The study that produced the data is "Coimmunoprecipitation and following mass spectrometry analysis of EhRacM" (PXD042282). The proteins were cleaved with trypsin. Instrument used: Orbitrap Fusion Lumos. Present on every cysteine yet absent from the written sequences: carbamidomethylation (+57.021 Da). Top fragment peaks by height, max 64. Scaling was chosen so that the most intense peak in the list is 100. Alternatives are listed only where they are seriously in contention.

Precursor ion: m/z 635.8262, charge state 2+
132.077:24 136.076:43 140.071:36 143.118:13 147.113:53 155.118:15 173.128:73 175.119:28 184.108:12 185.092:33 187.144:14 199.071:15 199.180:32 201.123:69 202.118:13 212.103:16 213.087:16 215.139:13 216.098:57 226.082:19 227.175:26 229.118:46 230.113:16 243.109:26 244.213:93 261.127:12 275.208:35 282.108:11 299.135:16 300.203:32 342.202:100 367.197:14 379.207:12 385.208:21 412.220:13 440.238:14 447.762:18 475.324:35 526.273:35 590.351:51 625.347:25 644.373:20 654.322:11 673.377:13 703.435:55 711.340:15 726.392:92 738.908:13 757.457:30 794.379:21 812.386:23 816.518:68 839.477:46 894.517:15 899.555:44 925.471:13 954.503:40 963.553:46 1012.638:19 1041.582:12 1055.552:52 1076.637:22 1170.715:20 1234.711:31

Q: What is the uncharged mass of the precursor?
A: The neutral mass is 1269.638 Da, from (m/z − 1.00728) × 2.

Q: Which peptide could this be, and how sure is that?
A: TNTDITVFGFR
Confidence: 99%

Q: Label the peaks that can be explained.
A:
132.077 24 ?
136.076 43 ?
140.071 36 ?
143.118 13 ?
147.113 53 ?
155.118 15 ?
173.128 73 ?
175.119 28 y1
184.108 12 ?
185.092 33 ?
187.144 14 ?
199.071 15 b2-NH3
199.180 32 ?
201.123 69 ?
202.118 13 ?
212.103 16 ?
213.087 16 ?
215.139 13 ?
216.098 57 b2
226.082 19 ?
227.175 26 ?
229.118 46 ?
230.113 16 ?
243.109 26 ?
244.213 93 ?
261.127 12 ?
275.208 35 ?
282.108 11 ?
299.135 16 b3-H2O
300.203 32 ?
342.202 100 ?
367.197 14 ?
379.207 12 y3
385.208 21 ?
412.220 13 ?
440.238 14 ?
447.762 18 ?
475.324 35 ?
526.273 35 y4
590.351 51 ?
625.347 25 y5
644.373 20 ?
654.322 11 ?
673.377 13 ?
703.435 55 ?
711.340 15 ?
726.392 92 y6
738.908 13 ?
757.457 30 ?
794.379 21 ?
812.386 23 ?
816.518 68 ?
839.477 46 y7
894.517 15 ?
899.555 44 ?
925.471 13 ?
954.503 40 y8
963.553 46 ?
1012.638 19 ?
1041.582 12 ?
1055.552 52 y9
1076.637 22 ?
1170.715 20 ?
1234.711 31 ?
Looks chimeric with: QTSINQGTLM(ox)LLDSLKK (3+, m/z 636.02): y1 at 147.113, b2 at 230.113, y2 at 275.208, y4 at 475.324, y5 at 590.351, y6 at 703.435, y7 at 816.518, y8 at 963.553, y9 at 1076.637, y11 at 1234.711